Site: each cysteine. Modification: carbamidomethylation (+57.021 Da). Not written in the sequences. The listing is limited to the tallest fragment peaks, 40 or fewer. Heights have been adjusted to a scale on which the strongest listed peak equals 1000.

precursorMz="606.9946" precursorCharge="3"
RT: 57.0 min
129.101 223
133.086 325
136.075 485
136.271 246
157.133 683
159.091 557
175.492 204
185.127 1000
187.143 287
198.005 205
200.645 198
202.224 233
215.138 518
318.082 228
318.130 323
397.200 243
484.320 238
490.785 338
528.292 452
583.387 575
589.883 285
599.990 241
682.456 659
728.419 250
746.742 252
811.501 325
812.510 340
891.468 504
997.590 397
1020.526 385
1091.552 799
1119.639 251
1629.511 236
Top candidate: IALTESIAEYTVHMIK, 90%
Mods: none
Precursor mass error: +1.2 ppm
Bonds covered: 5 of 15
Source protein: Probable coatomer subunit gamma (copg-1, Q22498)
Residues: 630-645
Neutral mass: 1817.962 Da
Order taken from the database: I1-A2, L3-I7, A8-E9, T11-V12, H13-K16
Assigned peaks: 129.101 y1-18, 136.075 immonium Y, 157.133 a2, 185.127 b2, 528.292 y4, 728.419 b7, 891.468 y7, 1091.552 b10

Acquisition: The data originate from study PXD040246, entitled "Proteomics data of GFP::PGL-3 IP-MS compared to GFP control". Derived from Caenorhabditis elegans. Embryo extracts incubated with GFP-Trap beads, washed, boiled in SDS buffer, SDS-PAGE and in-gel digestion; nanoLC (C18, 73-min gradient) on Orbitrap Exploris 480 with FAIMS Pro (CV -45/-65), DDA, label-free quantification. Proteins were proteolysed with trypsin. Measured on Orbitrap Exploris 480 (HCD).